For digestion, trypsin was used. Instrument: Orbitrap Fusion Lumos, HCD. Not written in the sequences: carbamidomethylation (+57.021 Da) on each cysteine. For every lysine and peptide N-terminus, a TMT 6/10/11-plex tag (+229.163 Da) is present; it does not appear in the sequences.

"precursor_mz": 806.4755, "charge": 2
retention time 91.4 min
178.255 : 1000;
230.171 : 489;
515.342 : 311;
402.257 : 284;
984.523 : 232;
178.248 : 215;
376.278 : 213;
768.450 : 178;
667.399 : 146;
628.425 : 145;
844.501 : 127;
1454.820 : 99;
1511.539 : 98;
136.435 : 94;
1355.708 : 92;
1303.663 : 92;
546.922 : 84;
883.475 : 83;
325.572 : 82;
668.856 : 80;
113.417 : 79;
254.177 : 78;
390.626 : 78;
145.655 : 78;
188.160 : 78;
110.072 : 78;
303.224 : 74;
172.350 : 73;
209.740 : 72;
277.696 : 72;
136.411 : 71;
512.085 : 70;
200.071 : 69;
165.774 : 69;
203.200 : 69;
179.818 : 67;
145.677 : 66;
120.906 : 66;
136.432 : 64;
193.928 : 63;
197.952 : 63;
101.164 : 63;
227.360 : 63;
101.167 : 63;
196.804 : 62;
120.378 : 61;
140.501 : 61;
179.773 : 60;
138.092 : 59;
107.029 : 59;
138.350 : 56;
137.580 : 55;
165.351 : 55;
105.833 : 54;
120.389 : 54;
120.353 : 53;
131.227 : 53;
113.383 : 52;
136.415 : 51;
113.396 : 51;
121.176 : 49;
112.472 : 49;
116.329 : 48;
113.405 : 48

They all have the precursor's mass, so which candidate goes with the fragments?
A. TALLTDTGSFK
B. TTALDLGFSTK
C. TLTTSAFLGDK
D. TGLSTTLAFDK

A, sequence TALLTDTGSFK. Matched b and y ions: 9 for A, 3 for B, 1 for C and 1 for D.

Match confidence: 99%
Interpreted peaks: 376.278 y1, 667.399 y4, 768.450 y5, 883.475 y6, 984.523 y7, 402.257 b2, 515.342 b3, 628.425 b4, 844.501 b6, 303.224 a1, 230.171 tag ion